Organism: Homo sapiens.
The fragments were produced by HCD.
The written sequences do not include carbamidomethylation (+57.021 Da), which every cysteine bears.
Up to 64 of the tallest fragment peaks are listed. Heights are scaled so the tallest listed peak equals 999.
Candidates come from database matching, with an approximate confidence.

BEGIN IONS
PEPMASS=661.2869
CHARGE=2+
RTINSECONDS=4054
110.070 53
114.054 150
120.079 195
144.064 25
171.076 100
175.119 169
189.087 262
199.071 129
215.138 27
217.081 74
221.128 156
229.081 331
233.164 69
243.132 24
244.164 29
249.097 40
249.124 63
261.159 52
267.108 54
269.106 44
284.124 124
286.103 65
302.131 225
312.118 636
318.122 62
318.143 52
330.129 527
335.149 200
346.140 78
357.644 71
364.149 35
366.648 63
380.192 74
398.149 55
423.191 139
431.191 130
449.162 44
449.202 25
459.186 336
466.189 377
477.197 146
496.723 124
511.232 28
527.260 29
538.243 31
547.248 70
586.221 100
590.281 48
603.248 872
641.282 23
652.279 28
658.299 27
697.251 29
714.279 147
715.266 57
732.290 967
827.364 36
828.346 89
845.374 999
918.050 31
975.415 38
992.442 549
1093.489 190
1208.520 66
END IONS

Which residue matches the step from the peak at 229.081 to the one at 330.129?
The difference is 101.048, which corresponds to threonine (T), residue mass 101.048.

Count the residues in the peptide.
Peptide length = 10 residues.

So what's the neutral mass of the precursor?
M = (m/z − 1.00728) × 2 = 1320.559 Da.

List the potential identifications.
#1 (ac)-ADTFLEHMCR, probability 99%

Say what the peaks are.
110.070: imm. H | 114.054: b1 | 120.079: imm. F | 175.119: y1 | 189.087: int. DT-CO | 199.071: int. DT-H2O | 215.138: int. LE-CO | 217.081: int. DT | 221.128: int. TF-CO | 229.081: b2 | 233.164: int. FL-CO | 243.132: int. LE | 249.097: int. EH-H2O | 249.124: int. TF | 261.159: int. FL | 267.108: int. EH | 269.106: int. HM | 302.131: a3 | 312.118: b3-H2O | 318.122: y2-NH3 | 330.129: b3 | 335.149: y2 | 346.140: int. DTF-H2O | 357.644: y5-H2O^2+ | 364.149: int. DTF | 366.648: y5^2+ | 380.192: int. LEH | 398.149: int. EHM | 423.191: y6^2+ | 449.162: y3-NH3 | 449.202: a4 | 459.186: b4-H2O | 466.189: y3 | 477.197: b4 | 496.723: y7^2+ | 511.232: int. LEHM | 527.260: int. FLEH | 538.243: y8-H2O^2+ | 547.248: y8^2+ | 586.221: y4-NH3 | 590.281: b5 | 603.248: y4 | 652.279: precursor-H2O^2+ | 714.279: y5-H2O | 715.266: y5-NH3 | 732.290: y5 | 827.364: y6-H2O | 828.346: y6-NH3 | 845.374: y6 | 975.415: y7-NH3 | 992.442: y7 | 1093.489: y8 | 1208.520: y9

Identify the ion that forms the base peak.
mz=845.374; ion=y6; description=the last 6 residues (LEHMCR), charge 1+

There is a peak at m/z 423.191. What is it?
m/z 423.191 is identified as y6^2+, representing the last 6 residues (LEHMCR), charge 2+.

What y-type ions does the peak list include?
y1, y2, y3, y4, y5, y6, y7, y8 and y9.

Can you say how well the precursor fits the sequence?
The m/z should be 661.2868 in theory, so the error is +0.1 ppm.